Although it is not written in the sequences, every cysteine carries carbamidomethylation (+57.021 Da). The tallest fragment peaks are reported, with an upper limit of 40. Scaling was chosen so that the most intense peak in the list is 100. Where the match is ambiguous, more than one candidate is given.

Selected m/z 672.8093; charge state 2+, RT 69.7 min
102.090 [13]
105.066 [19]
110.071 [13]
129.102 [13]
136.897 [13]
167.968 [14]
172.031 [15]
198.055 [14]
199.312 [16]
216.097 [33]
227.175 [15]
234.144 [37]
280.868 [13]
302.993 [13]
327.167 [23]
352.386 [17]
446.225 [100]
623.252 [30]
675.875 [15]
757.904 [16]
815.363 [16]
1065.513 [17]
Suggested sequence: SQNSLEGM[Oxidation]TFSK
How sure: 90%
Modified residues: oxidation on M8
Chemical formula: C55H89N15O22S
Organism: Physcomitrium patens
Measured neutral mass: 1343.604 Da
Peak identities: y2 = 234.144, b2 = 216.097, y7 = 815.363, y1-H2O = 129.102

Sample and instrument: The sample originates from Physcomitrium patens. Recorded for this sample: material: protonema; treatment: high light; time: 1 h; mixed genotypes: wild type background (plastid roGFP2 sensor line) and gr1 knockout. The proteins had been digested by trypsin. MS2 spectra: HCD, acquired on Q Exactive.